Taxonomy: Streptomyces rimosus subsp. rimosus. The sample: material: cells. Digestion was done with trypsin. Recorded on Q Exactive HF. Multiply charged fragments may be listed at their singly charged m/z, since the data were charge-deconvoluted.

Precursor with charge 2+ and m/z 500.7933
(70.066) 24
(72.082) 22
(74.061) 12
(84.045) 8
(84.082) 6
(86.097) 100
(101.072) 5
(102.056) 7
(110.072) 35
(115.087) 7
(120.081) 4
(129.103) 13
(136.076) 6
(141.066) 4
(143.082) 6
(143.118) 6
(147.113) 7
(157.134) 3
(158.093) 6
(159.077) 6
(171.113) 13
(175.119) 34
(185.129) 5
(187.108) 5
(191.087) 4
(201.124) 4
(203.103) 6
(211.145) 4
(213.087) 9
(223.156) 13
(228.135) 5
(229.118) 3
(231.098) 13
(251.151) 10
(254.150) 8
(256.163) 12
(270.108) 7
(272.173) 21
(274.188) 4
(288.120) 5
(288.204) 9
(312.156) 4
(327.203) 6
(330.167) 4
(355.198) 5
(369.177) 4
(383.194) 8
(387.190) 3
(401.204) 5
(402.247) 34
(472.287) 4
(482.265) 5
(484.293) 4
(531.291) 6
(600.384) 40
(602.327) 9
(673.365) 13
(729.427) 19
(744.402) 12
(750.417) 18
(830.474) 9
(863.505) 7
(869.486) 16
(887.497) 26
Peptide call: LGTEVVGAVR [0.99]
Precursor mass error: +0.8 ppm
Intensity explained: 63%
Order taken from the database: G7-A8
Labelled peaks: V immonium = 72.082, T immonium = 74.061, E-H2O immonium = 84.045, L/I immonium = 86.097, E immonium = 102.056, GT-H2O internal = 141.066, a2 = 143.118, y1-NH3 = 158.093, GT internal = 159.077, b2 = 171.113, y1 = 175.119, EV-CO internal = 201.124, TE-CO internal = 203.103, TE-H2O internal = 213.087, VGA internal = 228.135, EV internal = 229.118, TE internal = 231.098, b3-H2O = 254.150, GTE-H2O internal = 270.108, y2 = 274.188, GTE internal = 288.120, TEV-H2O internal = 312.156, VVGA internal = 327.203, TEV internal = 330.167, b4-H2O = 383.194, GTEV internal = 387.190, b4 = 401.204, y4 = 402.247, b5-H2O = 482.265, y5-NH3 = 484.293, y6 = 600.384, y7 = 729.427, y8 = 830.474, y9-H2O = 869.486, y9 = 887.497